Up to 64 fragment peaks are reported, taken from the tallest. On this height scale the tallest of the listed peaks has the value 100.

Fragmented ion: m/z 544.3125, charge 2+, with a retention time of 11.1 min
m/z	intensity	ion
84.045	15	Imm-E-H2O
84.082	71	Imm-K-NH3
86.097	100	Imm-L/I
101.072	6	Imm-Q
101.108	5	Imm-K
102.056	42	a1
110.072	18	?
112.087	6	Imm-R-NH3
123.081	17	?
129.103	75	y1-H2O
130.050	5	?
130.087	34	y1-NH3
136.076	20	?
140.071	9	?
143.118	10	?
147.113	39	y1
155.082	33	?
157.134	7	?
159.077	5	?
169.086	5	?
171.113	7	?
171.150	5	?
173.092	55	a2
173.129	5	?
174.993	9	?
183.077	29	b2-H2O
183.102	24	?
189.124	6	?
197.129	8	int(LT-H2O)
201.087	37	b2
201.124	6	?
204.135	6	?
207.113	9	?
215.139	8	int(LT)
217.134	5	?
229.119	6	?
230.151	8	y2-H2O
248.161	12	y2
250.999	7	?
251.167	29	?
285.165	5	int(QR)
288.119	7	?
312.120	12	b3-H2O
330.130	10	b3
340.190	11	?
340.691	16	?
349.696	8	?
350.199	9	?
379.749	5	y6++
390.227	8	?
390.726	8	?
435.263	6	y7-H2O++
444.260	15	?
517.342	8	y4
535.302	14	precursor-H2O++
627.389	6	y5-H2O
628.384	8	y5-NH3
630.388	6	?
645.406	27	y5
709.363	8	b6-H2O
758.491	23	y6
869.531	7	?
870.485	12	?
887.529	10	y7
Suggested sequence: EAEIQRLTK
Conf.: confident, 99%
Molecular formula: C46H82N14O16
Mass error: +6.5 ppm
Intensity explained: 66%
Bonds covered: 6 of 8
Taxon: Nitrospira moscoviensis
Order not fixed by the main ion series: E1-A2, R6-L7

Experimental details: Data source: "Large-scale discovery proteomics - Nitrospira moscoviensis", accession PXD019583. Sampled organism(s): Nitrospira moscoviensis. Sample details: strain: M-1; genome: NZ_CP011801.1; material: cells; medium: NOB mineral salts medium with nitrite; setting: membrane bioreactor, steady state; extract: membrane protein fraction (DDM solubilised). Proteolysis was carried out with trypsin. Data acquired on Q Exactive.